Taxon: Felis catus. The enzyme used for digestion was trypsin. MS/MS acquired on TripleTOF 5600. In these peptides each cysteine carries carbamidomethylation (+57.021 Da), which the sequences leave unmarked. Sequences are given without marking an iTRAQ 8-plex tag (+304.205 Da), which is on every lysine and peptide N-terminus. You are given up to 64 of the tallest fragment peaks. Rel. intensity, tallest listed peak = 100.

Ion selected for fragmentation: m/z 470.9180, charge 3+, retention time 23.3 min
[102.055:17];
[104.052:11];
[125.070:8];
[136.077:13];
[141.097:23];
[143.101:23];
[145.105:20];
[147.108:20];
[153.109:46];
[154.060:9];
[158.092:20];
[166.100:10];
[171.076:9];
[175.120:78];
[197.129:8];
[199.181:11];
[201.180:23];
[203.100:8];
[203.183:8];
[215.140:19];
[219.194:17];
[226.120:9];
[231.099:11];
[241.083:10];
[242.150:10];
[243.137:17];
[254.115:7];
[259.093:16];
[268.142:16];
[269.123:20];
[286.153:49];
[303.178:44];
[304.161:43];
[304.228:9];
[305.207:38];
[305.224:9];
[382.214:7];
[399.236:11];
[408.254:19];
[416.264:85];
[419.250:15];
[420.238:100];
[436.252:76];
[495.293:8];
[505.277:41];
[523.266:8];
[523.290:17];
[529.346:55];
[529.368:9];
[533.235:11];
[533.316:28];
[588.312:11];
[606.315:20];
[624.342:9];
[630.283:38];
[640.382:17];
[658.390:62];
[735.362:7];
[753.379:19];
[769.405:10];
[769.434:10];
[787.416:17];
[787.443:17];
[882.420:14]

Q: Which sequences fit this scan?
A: MSTEEIIQR
Conf.: 90%

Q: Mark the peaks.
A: immonium E = 102.06, immonium M = 104.05, y_1-NH3 = 158.09, y_1 = 175.12, internal-EI-CO = 215.14, internal-TE = 231.10, internal-EE-H2O = 241.08, internal-IQ = 242.15, internal-EI = 243.14, internal-EE = 259.09, y_2-NH3 = 286.15, y_2 = 303.18, y_3-NH3 = 399.24, a_1 = 408.25, y_3 = 416.26, b_1 = 436.25, a_2 = 495.29, b_2-H2O = 505.28, b_2 = 523.29, y_4 = 529.35, b_3-H2O = 606.32, b_3 = 624.34, y_5-H2O = 640.38, y_5 = 658.39, b_4-H2O = 735.36, b_4 = 753.38, y_6-H2O = 769.43, y_6 = 787.44, b_5 = 882.42

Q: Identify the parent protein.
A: AAA+ ATPase domain-containing protein (PSMC3, A0ABI7ZBW6), residues 36 to 44.

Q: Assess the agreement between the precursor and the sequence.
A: The deviation from the calculated m/z of 470.9236 is -12.0 ppm.

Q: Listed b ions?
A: b1, b2, b3, b4 and b5.

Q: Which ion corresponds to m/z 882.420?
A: The annotation at m/z 882.420 is b_5, which stands for the first 5 residues (MSTEE), charge 1+.